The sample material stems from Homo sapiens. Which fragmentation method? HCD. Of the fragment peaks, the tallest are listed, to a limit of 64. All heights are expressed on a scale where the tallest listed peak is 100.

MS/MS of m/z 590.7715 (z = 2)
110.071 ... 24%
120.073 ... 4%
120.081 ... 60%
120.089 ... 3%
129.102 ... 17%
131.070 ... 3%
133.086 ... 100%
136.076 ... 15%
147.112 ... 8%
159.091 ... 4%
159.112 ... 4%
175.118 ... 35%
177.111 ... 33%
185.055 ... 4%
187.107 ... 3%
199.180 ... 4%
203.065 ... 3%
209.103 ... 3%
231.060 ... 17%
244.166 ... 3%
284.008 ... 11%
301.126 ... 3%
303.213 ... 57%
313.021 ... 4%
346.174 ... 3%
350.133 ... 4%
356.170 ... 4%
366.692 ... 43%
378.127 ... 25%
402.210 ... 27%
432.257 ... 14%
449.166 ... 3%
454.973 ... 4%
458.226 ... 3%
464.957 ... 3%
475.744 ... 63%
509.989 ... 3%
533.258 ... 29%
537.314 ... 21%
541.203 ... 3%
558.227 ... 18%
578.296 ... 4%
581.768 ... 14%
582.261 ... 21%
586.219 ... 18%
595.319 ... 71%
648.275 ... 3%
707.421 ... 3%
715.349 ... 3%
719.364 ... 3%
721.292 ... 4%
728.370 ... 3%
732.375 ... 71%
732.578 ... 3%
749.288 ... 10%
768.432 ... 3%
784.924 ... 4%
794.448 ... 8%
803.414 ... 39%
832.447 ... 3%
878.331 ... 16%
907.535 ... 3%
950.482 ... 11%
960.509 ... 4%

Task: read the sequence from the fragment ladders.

Given a precursor m/z of 590.7715 and a charge of 2+, the neutral mass equals 1179.528 Da.

Reading the y ions from the C-terminus, with water plus a proton (19.018) as the start:
y1 175.118: +156.100 = R
y2 303.213: +128.095 = K
y3 432.257: +129.044 = E
y4 595.319: +163.062 = Y
y5 732.375: +137.056 = H
y6 803.414: +71.039 = A
y7 950.482: +147.068 = F
Delta (MH+ - last y): 230.05 = a mass that would fit D + D

b ladder, read from the N-terminal end, beginning with a proton (1.007):
b2 231.060: +230.053 = a mass that would fit D + D
b3 378.127: +147.067 = F
b4 449.166: +71.039 = A
b5 586.219: +137.053 = H
b6 749.288: +163.069 = Y
b7 878.331: +129.043 = E
From the last b ion to the whole peptide (MH+ - H2O): 284.19 = possibly K + R

Result: <gap 230.053>FAHYEKR, incomplete where a mass is shown.

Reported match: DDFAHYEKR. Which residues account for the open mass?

230.053: DD, 230.054 by calculation
Peptide mass: 1179.531 Da (calculated).

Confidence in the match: high
Explained peaks:
y5	732.375
y4	595.319
y7^2+	475.744
imm F	120.081
y2	303.213
y5^2+	366.692
y6	803.414
y1	175.118
y8^2+	533.258
y6^2+	402.210
b3	378.127
imm H	110.071
parent-17^2+	582.261
b5	586.219
a5	558.227
b2	231.060
b7	878.331
imm Y	136.076
parent-18^2+	581.768
y3	432.257
y7	950.482
b6	749.288
a6	721.292
a3	350.133
FAH internal	356.170
y4-17	578.296
a2	203.065
AH internal	209.103
HY internal	301.126
y5-17	715.349
b4	449.166